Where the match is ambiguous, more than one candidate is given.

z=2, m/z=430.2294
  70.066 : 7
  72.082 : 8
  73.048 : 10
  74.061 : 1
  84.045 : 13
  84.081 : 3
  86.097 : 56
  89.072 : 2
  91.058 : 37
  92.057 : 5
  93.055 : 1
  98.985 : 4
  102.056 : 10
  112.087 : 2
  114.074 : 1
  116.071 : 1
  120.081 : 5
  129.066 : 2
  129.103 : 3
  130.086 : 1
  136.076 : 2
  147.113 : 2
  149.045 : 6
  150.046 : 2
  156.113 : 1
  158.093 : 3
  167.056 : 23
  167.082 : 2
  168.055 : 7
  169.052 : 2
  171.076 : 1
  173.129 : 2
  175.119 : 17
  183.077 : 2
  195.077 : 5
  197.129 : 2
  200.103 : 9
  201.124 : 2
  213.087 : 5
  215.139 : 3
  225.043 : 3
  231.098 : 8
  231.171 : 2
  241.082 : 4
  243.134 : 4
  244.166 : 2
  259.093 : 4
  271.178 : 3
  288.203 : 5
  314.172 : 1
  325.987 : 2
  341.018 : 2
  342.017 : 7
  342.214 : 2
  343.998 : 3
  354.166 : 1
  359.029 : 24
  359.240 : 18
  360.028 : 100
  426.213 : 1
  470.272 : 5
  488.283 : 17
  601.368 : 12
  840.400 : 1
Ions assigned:
m/z 84.045: imm E-18
m/z 86.097: imm L/I
m/z 102.056: a1
m/z 112.087: imm R-17
m/z 158.093: y1-17
m/z 175.119: y1
m/z 231.098: a2
m/z 241.082: b2-18
m/z 259.093: b2
m/z 271.178: y2-17
m/z 288.203: y2
m/z 314.172: int. LEA
m/z 342.214: y3-17
m/z 354.166: b3-18
m/z 359.240: y3
m/z 470.272: y4-18
m/z 488.283: y4
m/z 601.368: y5
Best hit: EELEALR 90%
Calculated monoisotopic mass: 858.4447 Da
Bonds covered: 5 of 6
Precursor neutral mass: 858.444 Da
Order not fixed by the main ion series: none

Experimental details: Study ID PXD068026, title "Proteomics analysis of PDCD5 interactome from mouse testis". The sample is from Mus musculus. The study identifies proteins that interact with PDCD5 in mouse testis. PDCD5 was immunoprecipitated from wild type mouse testis and the co-purified proteins were identified by LC-MS/MS. Recorded for this sample: material: testis; genotype: wild type; extract: PDCD5 immunoprecipitate. The proteins underwent trypsin digestion. What were the spectra measured on? Q Exactive Plus. Multiply charged fragments may be listed at their singly charged m/z, since the data were charge-deconvoluted.